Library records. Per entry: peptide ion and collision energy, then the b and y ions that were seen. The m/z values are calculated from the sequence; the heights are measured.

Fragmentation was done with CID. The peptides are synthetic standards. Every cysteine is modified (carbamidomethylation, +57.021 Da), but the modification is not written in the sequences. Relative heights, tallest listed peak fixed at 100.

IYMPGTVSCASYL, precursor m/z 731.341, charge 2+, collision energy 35
277.155; 14.0 b2,
295.165; 2.4 y2,
382.197; 4.7 y3,
408.195; 18.9 b3,
453.234; 1.2 y4,
505.248; 1.8 b4,
562.269; 2.8 b5,
613.265; 8.4 y5,
663.317; 13.8 b6,
700.297; 95.9 y6,
762.385; 78.6 b7,
799.365; 12.6 y7,
849.417; 6.0 b8,
900.413; 2.9 y8,
957.435; 1.1 y9,
1009.448; 2.3 b9,
1054.487; 100.0 y10,
1080.485; 31.7 b10,
1167.517; 6.9 b11,
1185.528; 1.0 y11,
1330.581; 2.8 b12,
1348.591; 0.2 y12

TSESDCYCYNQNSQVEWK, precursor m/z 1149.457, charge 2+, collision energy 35
333.192; 7.7 y2,
405.162; 1.8 b4,
462.235; 25.0 y3,
520.189; 4.9 b5,
561.303; 25.0 y4,
648.304; 0.2 y10++,
680.219; 4.5 b6,
689.362; 14.3 y5,
728.320; 0.6 y11++,
776.394; 34.0 y6,
809.851; 1.5 y12++,
843.283; 14.5 b7,
889.867; 7.2 y13++,
890.437; 51.4 y7,
947.380; 5.0 y14++,
990.896; 16.9 y15++,
1003.313; 15.8 b8,
1018.495; 32.4 y8,
1055.417; 16.5 y16++,
1098.933; 3.1 y17++,
1132.538; 100.0 y9,
1166.376; 8.2 b9,
1280.419; 14.1 b10,
1295.601; 60.1 y10,
1408.478; 17.7 b11,
1455.632; 78.3 y11,
1522.521; 13.0 b12,
1609.553; 8.1 b13,
1618.695; 29.4 y12,
1737.612; 9.7 b14,
1778.726; 18.8 y13,
1836.680; 27.5 b15,
1893.753; 4.2 y14,
1965.723; 23.5 b16

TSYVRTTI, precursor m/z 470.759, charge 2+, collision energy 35
132.102; 0.1 y1,
189.087; 31.6 b2,
233.150; 2.5 y2,
295.187; 0.2 y5++,
304.164; 0.2 b5++,
334.197; 24.9 y3,
352.150; 10.2 b3,
354.687; 0.5 b6++,
376.719; 36.6 y6++,
405.211; 21.7 b7++,
420.235; 4.5 y7++,
451.219; 9.1 b4,
490.298; 30.4 y4,
589.367; 48.4 y5,
607.320; 7.1 b5,
708.367; 4.4 b6,
752.430; 100.0 y6,
809.415; 16.7 b7,
839.462; 4.1 y7

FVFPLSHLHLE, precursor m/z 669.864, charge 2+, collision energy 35
247.144; 12.4 b2,
261.145; 4.0 y2,
368.193; 0.4 y6++,
394.213; 6.3 b3,
398.203; 4.3 y3,
471.266; 0.1 b8++,
473.261; 32.1 y8++,
491.265; 0.8 b4,
511.287; 3.0 y4,
539.795; 16.1 b9++,
546.795; 100.0 y9++,
596.330; 30.4 y10++,
596.337; 30.4 b10++,
604.349; 1.7 b5,
648.346; 5.1 y5,
691.381; 1.2 b6,
735.378; 9.6 y6,
828.440; 1.9 b7,
848.462; 5.9 y7,
941.524; 3.9 b8,
945.515; 72.9 y8,
1078.583; 8.2 b9,
1092.584; 17.6 y9,
1191.652; 0.3 y10,
1191.667; 0.3 b10

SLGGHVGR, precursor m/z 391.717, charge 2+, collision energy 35
175.119; 2.3 y1,
201.123; 16.3 b2,
232.140; 10.5 y2,
234.638; 8.3 y4++,
258.145; 3.0 b3,
263.148; 5.2 y5++,
276.150; 0.4 b6++,
291.659; 93.7 y6++,
315.166; 1.7 b4,
331.209; 12.4 y3,
348.201; 13.7 y7++,
452.225; 6.2 b5,
468.268; 7.9 y4,
525.289; 8.3 y5,
551.294; 6.5 b6,
582.311; 100.0 y6,
608.315; 1.3 b7,
695.395; 0.6 y7

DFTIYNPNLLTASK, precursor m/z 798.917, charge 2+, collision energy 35
234.145; 2.1 y2,
263.103; 2.1 b2,
305.182; 2.3 y3,
364.150; 15.0 b3,
406.230; 12.8 y4,
422.250; 0.1 y8++,
477.234; 14.3 b4,
479.272; 0.1 y9++,
519.314; 7.5 y5,
560.803; 1.5 y10++,
617.346; 3.1 y11++,
632.398; 1.7 y6,
640.298; 19.1 b5,
667.869; 17.7 y12++,
741.404; 1.3 y13++,
746.441; 2.8 y7,
754.341; 24.4 b6,
843.493; 77.2 y8,
851.393; 0.8 b7,
957.536; 66.6 y9,
965.436; 0.9 b8,
1078.520; 3.7 b9,
1120.600; 100.0 y10,
1191.604; 7.9 b10,
1233.684; 10.9 y11,
1292.652; 3.2 b11,
1334.731; 2.1 y12,
1363.689; 2.0 b12,
1450.721; 1.4 b13

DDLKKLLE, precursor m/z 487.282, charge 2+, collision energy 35
148.060; 5.9 y1,
231.061; 6.2 b2,
236.624; 0.1 b4++,
261.145; 7.5 y2,
300.671; 0.1 b5++,
315.713; 2.4 y5++,
344.145; 2.0 b3,
357.213; 1.1 b6++,
372.255; 100.0 y6++,
374.229; 1.5 y3,
413.755; 13.6 b7++,
429.768; 39.3 y7++,
472.240; 1.5 b4,
502.324; 12.4 y4,
600.335; 3.0 b5,
630.419; 21.7 y5,
713.419; 8.5 b6,
743.503; 6.7 y6,
826.503; 12.1 b7,
858.529; 0.1 y7

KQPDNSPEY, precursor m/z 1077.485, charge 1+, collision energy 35
354.214; 0.4 b3,
408.177; 11.1 y3,
469.241; 6.9 b4,
495.209; 2.6 y4,
583.283; 2.1 b5,
609.251; 1.4 y5,
670.315; 10.6 b6,
724.278; 0.4 y6,
767.368; 0.6 b7,
821.331; 100.0 y7,
896.411; 10.7 b8,
949.390; 4.6 y8

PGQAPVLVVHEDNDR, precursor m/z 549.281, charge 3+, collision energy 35
155.081; 0.3 b2,
175.119; 3.2 y1,
260.112; 0.1 y4++,
283.140; 18.4 b3,
290.146; 0.5 y2,
354.177; 16.0 b4,
393.162; 17.1 y6++,
404.189; 6.7 y3,
442.696; 10.3 y7++,
451.230; 1.1 b5,
492.231; 20.1 y8++,
499.793; 7.9 b10++,
519.216; 6.5 y4,
564.314; 2.6 b11++,
598.307; 2.5 y10++,
621.828; 4.4 b12++,
646.833; 100.0 y11++,
648.258; 23.3 y5,
663.382; 11.1 b7,
678.849; 0.8 b13++,
682.352; 60.4 y12++,
736.362; 12.0 b14++,
746.381; 23.4 y13++,
762.451; 9.8 b8,
774.892; 46.9 y14++,
785.317; 23.1 y6,
861.519; 6.2 b9,
884.386; 11.1 y7,
983.454; 4.7 y8,
998.578; 0.2 b10,
1096.538; 2.0 y9,
1127.621; 0.1 b11,
1195.607; 0.3 y10,
1292.659; 0.8 y11,
1356.691; 0.1 b13,
1363.696; 0.1 y12

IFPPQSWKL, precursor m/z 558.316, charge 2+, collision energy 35
260.197; 1.6 y2,
261.160; 11.8 b2,
267.158; 0.1 y4++,
331.187; 0.2 y5++,
358.213; 0.8 b3,
379.713; 0.2 y6++,
428.240; 100.0 y7++,
446.276; 0.3 y3,
455.265; 0.1 b4,
492.769; 5.6 b8++,
501.774; 3.4 y8++,
533.308; 0.5 y4,
583.324; 0.4 b5,
661.367; 0.1 y5,
670.356; 0.2 b6,
758.420; 2.0 y6,
855.472; 37.8 y7,
856.435; 13.3 b7,
984.530; 1.0 b8,
1002.541; 0.4 y8

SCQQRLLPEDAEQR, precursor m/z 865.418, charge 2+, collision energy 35
303.178; 21.0 y2,
376.129; 0.5 b3,
432.220; 1.1 y3,
443.732; 0.1 b7++,
479.235; 0.4 y8++,
492.258; 1.0 b8++,
503.257; 61.9 y4,
504.187; 10.5 b4,
535.777; 0.3 y9++,
556.779; 0.1 b9++,
613.828; 1.1 y10++,
614.293; 0.1 b10++,
618.284; 16.5 y5,
649.812; 0.4 b11++,
660.288; 7.4 b5,
677.857; 2.5 y11++,
714.333; 0.5 b12++,
741.887; 2.9 y12++,
747.327; 1.0 y6,
773.372; 5.8 b6,
778.362; 0.6 b13++,
821.902; 1.4 y13++,
844.380; 34.9 y7,
886.456; 22.9 b7,
957.464; 9.3 y8,
983.509; 1.1 b8,
1070.548; 9.6 y9,
1112.552; 17.5 b9,
1226.649; 0.4 y10,
1227.579; 100.0 b10,
1298.616; 2.9 b11,
1427.658; 27.2 b12,
1555.717; 5.6 b13